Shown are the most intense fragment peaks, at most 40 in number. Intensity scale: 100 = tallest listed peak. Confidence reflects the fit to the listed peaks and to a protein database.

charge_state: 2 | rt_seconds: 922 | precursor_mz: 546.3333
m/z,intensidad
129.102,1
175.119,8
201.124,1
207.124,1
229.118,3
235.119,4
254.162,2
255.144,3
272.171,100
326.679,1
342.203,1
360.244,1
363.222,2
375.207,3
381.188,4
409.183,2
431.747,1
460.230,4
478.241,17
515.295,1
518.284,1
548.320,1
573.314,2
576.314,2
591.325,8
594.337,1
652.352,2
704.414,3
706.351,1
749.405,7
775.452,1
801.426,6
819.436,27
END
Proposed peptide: LATLVKQYR
Probability correct: 90%
Alternatives: -
Formula: C50H86N14O13; Precursor error: +2.0 ppm; Explained intensity: 4%; Cleavages seen: 2 of 8; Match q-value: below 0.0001; From protein: Metallophosphoesterase (Amuc_0922, B2UQL9); Location: 49-57; Taxon: Akkermansia muciniphila; Order taken from the database: L1-V5, K6-Y8
Annotation:
- y1+, 175.119
- y4+, 594.337

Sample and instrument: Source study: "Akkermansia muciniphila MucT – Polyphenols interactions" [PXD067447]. Material from Akkermansia muciniphila ATCC BAA-835 was analysed. The sample: strain: MucT (ATCC BAA-835); material: cells; medium: basal medium; treatment: vehicle control; time: 21 h. The enzyme used for digestion was trypsin. Mass spectrometer: Orbitrap Exploris 480. Fragmentation method: HCD.